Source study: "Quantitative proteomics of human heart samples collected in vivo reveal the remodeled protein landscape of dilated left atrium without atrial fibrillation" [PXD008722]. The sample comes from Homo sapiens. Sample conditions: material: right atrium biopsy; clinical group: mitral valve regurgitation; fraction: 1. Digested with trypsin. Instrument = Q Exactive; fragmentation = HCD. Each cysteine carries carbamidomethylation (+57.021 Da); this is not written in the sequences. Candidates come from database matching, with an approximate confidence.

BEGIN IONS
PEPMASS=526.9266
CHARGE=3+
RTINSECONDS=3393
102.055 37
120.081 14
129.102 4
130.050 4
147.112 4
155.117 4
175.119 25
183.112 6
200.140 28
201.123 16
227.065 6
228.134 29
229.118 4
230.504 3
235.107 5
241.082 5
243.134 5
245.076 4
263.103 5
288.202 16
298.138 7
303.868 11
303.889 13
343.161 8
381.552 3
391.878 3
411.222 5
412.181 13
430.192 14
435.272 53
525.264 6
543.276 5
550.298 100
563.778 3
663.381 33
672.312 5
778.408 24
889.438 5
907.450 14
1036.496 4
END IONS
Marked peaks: 175.119 is y1 +R | 288.202 is y2 +L | 435.272 is y3 +F | 550.298 is y4 +D | 663.381 is y5 +L | 778.408 is y6 +D | 907.450 is y7 +E | 1036.496 is y8 +E | 228.134 is b2 +NL | 343.161 is b3 +D | 430.192 is b4 +S | 543.276 is b5 +L | 889.438 is y7-H2O | 412.181 is b4-H2O | 525.264 is b5-H2O | 200.140 is a2 | 183.112 is internal SL-H2O | 201.123 is internal SL | 227.065 is internal ED-H2O | 229.118 is internal LD | 235.107 is internal DF-CO | 243.134 is internal LE | 245.076 is internal ED | 263.103 is internal DF | 102.055 is immonium E | 120.081 is immonium F
Best candidate: NLDSLEEDLDFLR (0.99)
Chemical formula: C68H107N17O26 | Calculated monoisotopic mass: 1577.7573 Da | Precursor mass error: +0.4 ppm | Explained intensity: 86% | Bond coverage: 11 of 12 | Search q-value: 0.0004 | From protein: Prefoldin subunit 3 (VBP1, P61758) | Location: 154-166